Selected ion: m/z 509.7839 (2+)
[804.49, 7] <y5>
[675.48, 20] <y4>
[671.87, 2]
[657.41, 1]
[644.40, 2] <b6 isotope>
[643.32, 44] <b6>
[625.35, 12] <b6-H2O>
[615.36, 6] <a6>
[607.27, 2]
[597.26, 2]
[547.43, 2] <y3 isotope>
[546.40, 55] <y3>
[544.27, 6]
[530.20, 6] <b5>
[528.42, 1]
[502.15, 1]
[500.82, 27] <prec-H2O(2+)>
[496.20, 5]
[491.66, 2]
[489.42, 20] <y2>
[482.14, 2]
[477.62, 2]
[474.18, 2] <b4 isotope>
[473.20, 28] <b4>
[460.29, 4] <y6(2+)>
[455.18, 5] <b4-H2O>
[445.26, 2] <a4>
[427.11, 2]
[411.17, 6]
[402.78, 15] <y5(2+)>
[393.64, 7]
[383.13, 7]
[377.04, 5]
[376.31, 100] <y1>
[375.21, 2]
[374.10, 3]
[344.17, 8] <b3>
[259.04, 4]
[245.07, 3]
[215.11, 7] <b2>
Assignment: VDEEGLK(+229.16), 99%
PTMs: a TMT 6/10/11-plex tag on K7
Elemental formula: C41[13C]4H76N9[15N]O16
Calculated mass: 1017.5545 Da
Mass error: -1.3 ppm
Share of listed intensity explained: 85%
Backbone bonds with an ion: 6 of 6
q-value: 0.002
Protein match: Protein S100-A2 (S100A2, P29034)
Position in protein: 51-57
Precursor neutral mass: 1017.553 Da
Order not fixed by the main ion series: none

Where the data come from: Taxon: Homo sapiens. Experimental condition: fraction: 2. Protease for the digest: trypsin. Tandem mass spectra were obtained on Orbitrap Fusion Lumos by means of CID fragmentation. Fragment masses are of low resolution, good to about 0.5 m/z.